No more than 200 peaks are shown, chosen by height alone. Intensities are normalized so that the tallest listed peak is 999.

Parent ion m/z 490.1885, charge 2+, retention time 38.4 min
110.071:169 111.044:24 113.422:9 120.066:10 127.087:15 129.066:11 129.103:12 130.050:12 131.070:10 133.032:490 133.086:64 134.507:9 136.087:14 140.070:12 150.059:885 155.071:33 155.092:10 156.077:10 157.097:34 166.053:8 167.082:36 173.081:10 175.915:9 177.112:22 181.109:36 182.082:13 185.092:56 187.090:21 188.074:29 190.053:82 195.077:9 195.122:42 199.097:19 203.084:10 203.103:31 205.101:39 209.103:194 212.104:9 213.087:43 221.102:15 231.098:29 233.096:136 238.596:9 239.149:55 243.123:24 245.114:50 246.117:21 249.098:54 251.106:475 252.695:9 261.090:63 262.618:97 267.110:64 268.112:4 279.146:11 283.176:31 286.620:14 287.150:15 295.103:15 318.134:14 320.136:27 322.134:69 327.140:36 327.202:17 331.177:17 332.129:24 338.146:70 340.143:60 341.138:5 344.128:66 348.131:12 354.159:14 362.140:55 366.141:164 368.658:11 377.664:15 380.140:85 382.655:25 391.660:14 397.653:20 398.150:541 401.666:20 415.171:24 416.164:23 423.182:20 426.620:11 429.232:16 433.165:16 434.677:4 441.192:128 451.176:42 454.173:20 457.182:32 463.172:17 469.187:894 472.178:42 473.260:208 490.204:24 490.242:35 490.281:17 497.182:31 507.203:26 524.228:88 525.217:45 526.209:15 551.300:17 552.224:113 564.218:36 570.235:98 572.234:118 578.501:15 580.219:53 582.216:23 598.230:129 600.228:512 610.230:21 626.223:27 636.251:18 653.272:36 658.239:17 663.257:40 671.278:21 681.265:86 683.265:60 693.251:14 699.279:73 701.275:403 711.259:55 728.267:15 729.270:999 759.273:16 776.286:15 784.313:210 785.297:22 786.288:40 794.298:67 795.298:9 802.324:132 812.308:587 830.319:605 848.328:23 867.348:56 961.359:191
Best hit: MEHAMETM
Chance of being right: 99%
Mods: none; Calculated monoisotopic mass: 978.3609 Da; Backbone bonds with an ion: 7 of 7; Protein match: Protein S100-A10 (S100A10, P60903); Residues: 5-12; Species: Homo sapiens; Precursor neutral mass: 978.362 Da; Residues the ladder does not order: none
Fragment annotation: 110.071: imm. H | 150.059: y1 | 181.109: internal HA-28 | 203.084: internal AM | 203.103: internal ET-28 | 209.103: internal HA | 213.087: internal ET-18 | 231.098: internal ET | 233.096: a2 | 249.098: internal EH-18 | 251.106: y2 | 261.090: b2 | 267.110: internal EH | 268.112: internal EH+i | 320.136: internal EHA-18 | 332.129: internal AME | 338.146: internal EHA | 340.143: internal HAM | 362.140: y3-18 | 380.140: b3-18 | 398.150: b3 | 441.192: a4 | 451.176: b4-18 | 469.187: b4 | 564.218: y5-18 | 572.234: a5 | 600.228: b5 | 701.275: y6-18 | 711.259: b6-18 | 729.270: b6 | 802.324: a7 | 812.308: b7-18 | 830.319: b7 | 848.328: y7

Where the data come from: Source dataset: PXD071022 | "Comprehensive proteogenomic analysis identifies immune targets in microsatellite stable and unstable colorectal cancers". Sample species: Homo sapiens. Recorded for this sample: material: primary tumor tissue (large intestine); clinical group: colorectal adenocarcinoma; extract: HLA class I peptides (W6/32 immunoprecipitation). No protease was used to prepare these peptides. Instrument: Orbitrap Ascend.